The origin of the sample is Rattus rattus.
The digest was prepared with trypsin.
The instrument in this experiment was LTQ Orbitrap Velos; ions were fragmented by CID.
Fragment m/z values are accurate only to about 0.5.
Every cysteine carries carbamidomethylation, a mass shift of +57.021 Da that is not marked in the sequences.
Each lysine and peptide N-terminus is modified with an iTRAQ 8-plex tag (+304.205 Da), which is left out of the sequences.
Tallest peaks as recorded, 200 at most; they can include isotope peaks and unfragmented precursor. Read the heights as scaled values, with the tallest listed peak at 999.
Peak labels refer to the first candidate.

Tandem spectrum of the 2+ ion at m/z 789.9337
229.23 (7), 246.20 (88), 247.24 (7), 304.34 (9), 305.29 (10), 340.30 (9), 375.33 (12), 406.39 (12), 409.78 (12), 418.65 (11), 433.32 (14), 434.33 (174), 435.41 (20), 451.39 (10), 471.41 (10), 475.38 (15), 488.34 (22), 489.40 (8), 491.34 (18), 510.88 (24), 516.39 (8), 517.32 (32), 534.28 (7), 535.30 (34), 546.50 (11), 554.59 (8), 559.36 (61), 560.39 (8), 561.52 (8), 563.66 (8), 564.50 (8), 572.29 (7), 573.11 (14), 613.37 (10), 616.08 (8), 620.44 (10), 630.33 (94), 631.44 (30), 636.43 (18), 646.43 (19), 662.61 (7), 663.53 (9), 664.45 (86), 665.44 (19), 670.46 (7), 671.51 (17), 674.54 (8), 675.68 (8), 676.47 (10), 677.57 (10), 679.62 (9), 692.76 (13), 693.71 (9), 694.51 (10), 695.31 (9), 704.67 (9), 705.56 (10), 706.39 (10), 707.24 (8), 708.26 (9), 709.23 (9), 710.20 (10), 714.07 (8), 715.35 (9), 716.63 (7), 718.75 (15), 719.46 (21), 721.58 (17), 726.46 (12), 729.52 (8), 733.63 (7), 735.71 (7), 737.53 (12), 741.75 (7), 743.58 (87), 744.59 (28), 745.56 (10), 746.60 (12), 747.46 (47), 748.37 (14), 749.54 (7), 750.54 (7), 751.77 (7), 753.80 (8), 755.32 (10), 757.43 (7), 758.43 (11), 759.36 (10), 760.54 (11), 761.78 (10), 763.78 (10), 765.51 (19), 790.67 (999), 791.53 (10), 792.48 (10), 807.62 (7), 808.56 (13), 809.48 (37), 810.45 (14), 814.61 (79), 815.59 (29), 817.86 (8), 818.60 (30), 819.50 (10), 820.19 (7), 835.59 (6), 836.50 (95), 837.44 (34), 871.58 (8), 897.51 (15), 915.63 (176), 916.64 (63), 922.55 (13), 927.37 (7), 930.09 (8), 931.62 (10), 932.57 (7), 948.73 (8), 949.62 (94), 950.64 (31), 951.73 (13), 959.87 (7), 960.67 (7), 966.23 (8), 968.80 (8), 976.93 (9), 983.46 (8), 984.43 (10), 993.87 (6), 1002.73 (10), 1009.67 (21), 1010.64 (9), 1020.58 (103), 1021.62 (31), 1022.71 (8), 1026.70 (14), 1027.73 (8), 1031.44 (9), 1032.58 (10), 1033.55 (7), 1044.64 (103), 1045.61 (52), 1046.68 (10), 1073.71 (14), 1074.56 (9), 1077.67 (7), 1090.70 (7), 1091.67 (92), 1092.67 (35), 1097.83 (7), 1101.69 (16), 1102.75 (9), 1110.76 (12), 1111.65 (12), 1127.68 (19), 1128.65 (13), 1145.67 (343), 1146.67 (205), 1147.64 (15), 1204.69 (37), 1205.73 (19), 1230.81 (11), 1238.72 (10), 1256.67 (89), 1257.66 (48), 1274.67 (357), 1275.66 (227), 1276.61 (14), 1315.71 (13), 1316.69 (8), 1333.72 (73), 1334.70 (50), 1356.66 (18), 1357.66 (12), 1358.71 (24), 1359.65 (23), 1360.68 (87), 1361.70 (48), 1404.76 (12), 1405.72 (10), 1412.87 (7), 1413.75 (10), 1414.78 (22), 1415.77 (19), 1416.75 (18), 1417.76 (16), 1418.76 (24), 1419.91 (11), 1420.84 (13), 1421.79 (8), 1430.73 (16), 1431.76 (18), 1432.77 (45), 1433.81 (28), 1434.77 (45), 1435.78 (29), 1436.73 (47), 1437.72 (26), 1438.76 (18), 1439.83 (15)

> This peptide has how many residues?
12 residues in total.

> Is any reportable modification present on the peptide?
No, none.

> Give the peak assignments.
246.20  y2 +AR
375.33  y3 +E
488.34  y4 +L
559.36  y5 +A
630.33  y6 +A
743.58  y7 +L
814.61  y8 +A
915.63  y9 +T
1044.64  y10 +E
1145.67  y11 +T
434.33  b1 +E
535.30  b2 +T
664.45  b3 +E
765.51  b4 +T
836.50  b5 +A
949.62  b6 +L
1020.58  b7 +A
1091.67  b8 +A
1204.69  b9 +L
1333.72  b10 +E
1404.76  b11 +A
613.37  y6-17
726.46  y7-17
1127.68  y11-18
517.32  b2-18
646.43  b3-18
747.46  b4-18
818.60  b5-18
931.62  b6-18
406.39  a1
636.43  a3
435.41  b1 isotope
489.40  y4 isotope
560.39  y5 isotope
631.44  y6 isotope
665.44  b3 isotope
744.59  y7 isotope
748.37  b4-18 isotope
815.59  y8 isotope
819.50  b5-18 isotope
837.44  b5 isotope
916.64  y9 isotope
932.57  b6-18 isotope
950.64  b6 isotope
1021.62  b7 isotope
1045.61  y10 isotope
1092.67  b8 isotope
1128.65  y11-18 isotope
1146.67  y11 isotope
1205.73  b9 isotope
1334.70  b10 isotope
1405.72  b11 isotope

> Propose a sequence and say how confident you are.
ETETALAALEAR 99%

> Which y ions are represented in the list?
y2, y3, y4, y5, y6, y7, y8, y9, y10 and y11.

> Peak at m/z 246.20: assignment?
m/z 246.20 = y2; the last 2 residues (AR), charge 1+.